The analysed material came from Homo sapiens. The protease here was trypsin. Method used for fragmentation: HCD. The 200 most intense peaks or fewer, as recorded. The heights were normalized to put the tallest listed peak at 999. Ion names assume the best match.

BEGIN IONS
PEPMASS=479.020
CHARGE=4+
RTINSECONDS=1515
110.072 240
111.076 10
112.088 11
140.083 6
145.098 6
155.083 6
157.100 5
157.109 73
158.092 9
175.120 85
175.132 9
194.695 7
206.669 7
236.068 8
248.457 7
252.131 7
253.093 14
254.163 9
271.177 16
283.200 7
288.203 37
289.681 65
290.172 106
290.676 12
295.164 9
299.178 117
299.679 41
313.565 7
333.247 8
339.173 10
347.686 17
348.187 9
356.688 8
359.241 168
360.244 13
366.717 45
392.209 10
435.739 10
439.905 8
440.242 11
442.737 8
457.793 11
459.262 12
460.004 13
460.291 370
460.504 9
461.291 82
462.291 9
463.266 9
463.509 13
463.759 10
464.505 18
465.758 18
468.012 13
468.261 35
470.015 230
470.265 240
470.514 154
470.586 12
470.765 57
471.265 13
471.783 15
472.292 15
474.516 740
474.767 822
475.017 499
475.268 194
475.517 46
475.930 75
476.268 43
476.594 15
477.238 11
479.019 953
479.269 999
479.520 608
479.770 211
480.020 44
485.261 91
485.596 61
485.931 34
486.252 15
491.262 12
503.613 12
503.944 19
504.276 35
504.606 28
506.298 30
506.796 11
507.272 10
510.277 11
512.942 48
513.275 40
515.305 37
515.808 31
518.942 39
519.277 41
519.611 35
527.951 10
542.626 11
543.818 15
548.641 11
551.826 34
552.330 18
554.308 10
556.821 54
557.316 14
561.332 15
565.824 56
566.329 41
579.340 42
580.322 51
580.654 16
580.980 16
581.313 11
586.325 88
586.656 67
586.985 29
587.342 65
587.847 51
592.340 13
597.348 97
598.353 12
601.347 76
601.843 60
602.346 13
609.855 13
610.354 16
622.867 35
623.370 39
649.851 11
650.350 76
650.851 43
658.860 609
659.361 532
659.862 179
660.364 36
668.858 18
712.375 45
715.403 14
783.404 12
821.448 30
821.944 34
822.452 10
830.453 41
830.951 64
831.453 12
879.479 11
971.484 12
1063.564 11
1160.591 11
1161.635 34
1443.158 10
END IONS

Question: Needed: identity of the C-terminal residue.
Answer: Arginine, R.

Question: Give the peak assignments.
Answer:
| m/z | ion |
|---|---|
| 175.12 | y1 +R |
| 288.20 | y2 +L |
| 359.24 | y3 +A |
| 460.29 | y4 +T |
| 597.35 | y5 +H |
| 299.18 | y5++ |
| 712.38 | y6 +N[Deamidated] |
| 356.69 | y6++ |
| 783.40 | y7 +A |
| 392.21 | y7++ |
| 442.74 | y8++ +T |
| 971.48 | y9 +S |
| 486.25 | y9++ |
| 830.45 | y16++ |
| 586.33 | y17+++ +P |
| 254.16 | b2 +RP |
| 289.68 | b5++ +PAR |
| 366.72 | b7++ +PG |
| 471.78 | b9++ +PL |
| 515.31 | b10++ +S |
| 565.82 | b11++ +T |
| 601.35 | b12++ +A |
| 658.86 | b13++ +N[Deamidated] |
| 485.26 | b14+++ +H |
| 518.94 | b15+++ +T |
| 542.63 | b16+++ +A |
| 580.32 | b17+++ +L |
| 157.11 | y1-H2O |
| 158.09 | y1-NH3 |
| 271.18 | y2-NH3 |
| 579.34 | y5-H2O |
| 290.17 | y5-H2O++ |
| 347.69 | y6-H2O++ |
| 477.24 | y9-H2O++ |
| 821.45 | y16-H2O++ |
| 821.94 | y16-NH3++ |
| 561.33 | b5-NH3 |
| 715.40 | b7-NH3 |
| 463.27 | b9-NH3++ |
| 506.30 | b10-H2O++ |
| 556.82 | b11-H2O++ |
| 557.32 | b11-NH3++ |
| 592.34 | b12-H2O++ |
| 649.85 | b13-H2O++ |
| 650.35 | b13-NH3++ |
| 474.52 | prec-H2O++++ |
| 474.77 | prec-NH3++++ |
| 479.02 | prec++++ |
| 155.08 | internal PG |
| 253.09 | internal N[Deamidated]H |
| 470.27 | internal PLSTA |
| 110.07 | imm(H) |
| 112.09 | imm(R-NH3) |
| 111.08 | imm(H) M+1 |
| 290.68 | y5-H2O++ M+1 |
| 299.68 | y5++ M+1 |
| 348.19 | y6-H2O++ M+1 |
| 360.24 | y3 M+1 |
| 461.29 | y4 M+1 |
| 462.29 | y4 M+2 |
| 475.02 | prec-NH3++++ M+1 |
| 475.27 | prec-NH3++++ M+2 |
| 475.52 | prec-NH3++++ M+3 |
| 479.27 | prec++++ M+1 |
| 479.52 | prec++++ M+2 |
| 479.77 | prec++++ M+3 |
| 485.60 | b14+++ M+1 |
| 485.93 | b14+++ M+2 |
| 506.80 | b10-H2O++ M+1 |
| 515.81 | b10++ M+1 |
| 519.28 | b15+++ M+1 |
| 519.61 | b15+++ M+2 |
| 566.33 | b11++ M+1 |
| 580.65 | b17+++ M+1 |
| 586.66 | y17+++ M+1 |
| 586.99 | y17+++ M+2 |
| 598.35 | y5 M+1 |
| 601.84 | b12++ M+1 |
| 602.35 | b12++ M+2 |
| 650.85 | b13-NH3++ M+1 |
| 659.36 | b13++ M+1 |
| 659.86 | b13++ M+2 |
| 660.36 | b13++ M+3 |
| 822.45 | y16-NH3++ M+1 |
| 830.95 | y16++ M+1 |
| 831.45 | y16++ M+2 |

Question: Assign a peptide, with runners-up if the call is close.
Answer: RPPARPGPLSTAN[Deamidated]HTALR (confidence 99%)

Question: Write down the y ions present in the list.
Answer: y1, y2, y3, y4, y5, y6, y7, y8, y9, y16 and y17.

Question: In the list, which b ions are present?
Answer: b2, b5, b7, b9, b10, b11, b12, b13, b14, b15, b16 and b17.